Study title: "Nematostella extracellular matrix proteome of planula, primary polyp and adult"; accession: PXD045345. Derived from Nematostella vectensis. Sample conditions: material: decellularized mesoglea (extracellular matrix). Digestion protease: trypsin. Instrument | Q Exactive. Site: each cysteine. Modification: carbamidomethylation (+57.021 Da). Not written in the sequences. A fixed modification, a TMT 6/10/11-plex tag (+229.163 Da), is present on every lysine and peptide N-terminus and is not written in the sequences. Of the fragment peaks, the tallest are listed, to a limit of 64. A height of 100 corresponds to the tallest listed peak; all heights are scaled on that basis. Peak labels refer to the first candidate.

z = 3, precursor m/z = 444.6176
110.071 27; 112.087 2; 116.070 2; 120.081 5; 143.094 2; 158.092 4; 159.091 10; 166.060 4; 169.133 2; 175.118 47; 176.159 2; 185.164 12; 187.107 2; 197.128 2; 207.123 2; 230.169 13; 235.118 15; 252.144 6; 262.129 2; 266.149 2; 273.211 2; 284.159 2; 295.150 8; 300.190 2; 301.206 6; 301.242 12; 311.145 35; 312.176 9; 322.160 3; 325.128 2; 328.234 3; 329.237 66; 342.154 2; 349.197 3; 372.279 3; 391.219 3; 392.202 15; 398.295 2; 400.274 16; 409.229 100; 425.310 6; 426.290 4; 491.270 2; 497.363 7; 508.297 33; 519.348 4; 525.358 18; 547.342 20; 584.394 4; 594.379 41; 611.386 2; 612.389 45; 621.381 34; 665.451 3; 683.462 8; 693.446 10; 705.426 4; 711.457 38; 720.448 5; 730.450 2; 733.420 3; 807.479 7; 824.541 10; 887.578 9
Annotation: {"175.118": "y1", "312.176": "y2", "409.229": "y3", "508.297": "y4", "621.381": "y5", "720.448": "y6", "807.479": "y7", "329.237": "b1", "426.290": "b2", "525.358": "b3", "612.389": "b4", "711.457": "b5", "824.541": "b6", "158.092": "y1-NH3", "295.150": "y2-NH3", "391.219": "y3-H2O", "392.202": "y3-NH3", "491.270": "y4-NH3", "594.379": "b4-H2O", "693.446": "b5-H2O", "301.242": "a1", "398.295": "a2", "497.363": "a3", "584.394": "a4", "683.462": "a5", "169.133": "internal PV-CO", "187.107": "internal VS", "197.128": "internal PV", "207.123": "internal PH-CO", "235.118": "internal PH", "266.149": "internal PVS-H2O", "284.159": "internal PVS", "300.190": "internal SVI", "110.071": "imm H", "112.087": "imm R-NH3", "230.169": "tag ion"}
Shortlist:
1. VPVSVIVPHR: very strong, 99%
Modifications: only the fixed ones
Formula: C59[13C]4H107N16[15N]O14
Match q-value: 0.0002
Species: Nematostella vectensis
Precursor neutral mass: 1330.831 Da
Stretches of unproven order: none